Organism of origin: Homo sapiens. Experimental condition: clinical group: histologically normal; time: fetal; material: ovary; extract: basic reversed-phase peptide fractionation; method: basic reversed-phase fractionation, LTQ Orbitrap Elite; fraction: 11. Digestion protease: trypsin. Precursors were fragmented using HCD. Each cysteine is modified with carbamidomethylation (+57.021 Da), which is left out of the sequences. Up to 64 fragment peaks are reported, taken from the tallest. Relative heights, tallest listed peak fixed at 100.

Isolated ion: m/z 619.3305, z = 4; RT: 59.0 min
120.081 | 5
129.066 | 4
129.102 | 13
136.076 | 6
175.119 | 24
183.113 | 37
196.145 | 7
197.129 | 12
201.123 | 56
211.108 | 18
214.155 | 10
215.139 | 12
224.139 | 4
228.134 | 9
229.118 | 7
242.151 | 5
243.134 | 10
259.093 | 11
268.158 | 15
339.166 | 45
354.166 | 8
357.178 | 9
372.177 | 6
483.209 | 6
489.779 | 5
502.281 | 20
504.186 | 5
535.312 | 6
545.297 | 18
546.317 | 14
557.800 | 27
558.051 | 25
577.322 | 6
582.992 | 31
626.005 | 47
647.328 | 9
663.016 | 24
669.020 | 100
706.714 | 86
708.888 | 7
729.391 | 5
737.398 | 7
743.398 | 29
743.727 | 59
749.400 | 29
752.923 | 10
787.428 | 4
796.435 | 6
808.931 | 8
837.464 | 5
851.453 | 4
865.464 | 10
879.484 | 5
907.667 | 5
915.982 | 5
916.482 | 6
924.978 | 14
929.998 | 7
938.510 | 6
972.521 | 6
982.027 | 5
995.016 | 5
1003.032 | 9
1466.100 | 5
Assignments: 120.081 immonium F, 175.119 y1, 201.123 a2, 211.108 b2-H2O, 214.155 internal-QL-CO, 215.139 internal-LE-CO, 228.134 internal-VQ, 229.118 b2, 242.151 internal-QL, 243.134 internal-LE, 259.093 internal-EE, 268.158 y4++, 339.166 b3-H2O, 354.166 internal-LEE-H2O, 357.178 b3, 372.177 internal-LEE, 489.779 y8++, 502.281 y13+++, 535.312 y4, 545.297 y14+++, 546.317 y9++, 582.992 y15+++, 626.005 y16+++, 669.020 y17+++, 706.714 y18+++, 708.888 y12-NH3++, 749.400 y19+++, 752.923 y13++, 808.931 y14-NH3++, 865.464 y15-NH3++, 879.484 y7, 929.998 y16-NH3++, 938.510 y16++, 1003.032 y17++
Best hit: EVQLEELEAARDLVSKEGFRR
Est. probability: 0.99
Could also be: none found
Calculated mass: 2473.2925 Da; Precursor mass error: +0.2 ppm; Intensity explained: 65%; Cleavages seen: 12 of 20; Residues the ladder does not order: E1-V2, A9-D12, S15-E17, G18-R20